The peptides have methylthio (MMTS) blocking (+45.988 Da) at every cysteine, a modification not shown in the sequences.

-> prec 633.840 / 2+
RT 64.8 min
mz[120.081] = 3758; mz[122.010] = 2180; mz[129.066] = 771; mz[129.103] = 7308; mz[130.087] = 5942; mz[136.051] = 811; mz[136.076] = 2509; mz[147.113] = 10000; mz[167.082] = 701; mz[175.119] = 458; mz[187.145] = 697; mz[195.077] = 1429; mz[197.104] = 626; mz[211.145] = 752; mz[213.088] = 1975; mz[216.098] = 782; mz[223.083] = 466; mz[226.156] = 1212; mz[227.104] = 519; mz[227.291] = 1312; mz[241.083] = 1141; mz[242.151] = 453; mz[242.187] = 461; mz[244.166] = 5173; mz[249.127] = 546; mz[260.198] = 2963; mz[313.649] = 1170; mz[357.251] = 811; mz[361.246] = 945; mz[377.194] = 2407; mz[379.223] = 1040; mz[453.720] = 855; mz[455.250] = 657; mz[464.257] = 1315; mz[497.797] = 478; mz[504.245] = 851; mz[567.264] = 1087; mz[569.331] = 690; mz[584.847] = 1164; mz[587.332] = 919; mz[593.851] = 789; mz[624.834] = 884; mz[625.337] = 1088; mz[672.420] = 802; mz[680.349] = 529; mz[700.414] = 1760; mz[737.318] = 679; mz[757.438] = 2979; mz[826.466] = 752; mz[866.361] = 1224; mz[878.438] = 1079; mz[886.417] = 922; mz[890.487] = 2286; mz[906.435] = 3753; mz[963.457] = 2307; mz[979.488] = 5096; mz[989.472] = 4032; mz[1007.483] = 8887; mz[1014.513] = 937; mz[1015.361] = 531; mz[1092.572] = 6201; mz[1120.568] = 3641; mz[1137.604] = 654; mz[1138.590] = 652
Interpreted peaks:
| m/z | ion |
|---|---|
| 147.11 | y1 +K |
| 260.20 | y2 +I |
| 361.25 | y3 +T |
| 567.26 | y5 +GC |
| 680.35 | y6 +L |
| 890.49 | y8 +PL |
| 377.19 | b3 +YGR |
| 587.33 | b5 +PL |
| 700.41 | b6 +L |
| 757.44 | b7 +G |
| 379.22 | b7 2+ |
| 906.44 | b8 +C |
| 453.72 | b8 2+ |
| 1007.48 | b9 +T |
| 504.25 | b9 2+ |
| 1120.57 | b10 +I |
| 129.10 | y1-H2O |
| 130.09 | y1-NH3 |
| 242.19 | y2-H2O |
| 989.47 | b9-H2O |
| 672.42 | a6 |
| 878.44 | a8 |
| 979.49 | a9 |
| 1092.57 | a10 |
| 624.83 | precursor-H2O 2+ |
| 211.15 | int. PL |
| 136.08 | immonium Y |
| 625.34 | precursor-H2O 2+ 13C |
Ranking:
* YGRPLLGCTIK (prob. 99%)
Formula: C56H95N15O14S2
Calculated monoisotopic mass: 1265.6624 Da
Matched intensity: 67%
Precursor neutral mass: 1265.665 Da
Order not shown by the fragments: Y1-R3, P4-L5

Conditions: The material is from Arabidopsis thaliana. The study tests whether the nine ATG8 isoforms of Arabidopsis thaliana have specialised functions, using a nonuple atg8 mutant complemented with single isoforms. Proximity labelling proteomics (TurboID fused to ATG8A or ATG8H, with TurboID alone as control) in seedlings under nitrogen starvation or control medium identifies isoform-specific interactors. Sample conditions: strain: Col-0; material: seedlings, 7-day-old; extract: streptavidin pull-down of biotinylated proteins, on-bead trypsin digest. Digestion of the proteins employed trypsin. Instrument: Orbitrap Exploris 480, HCD.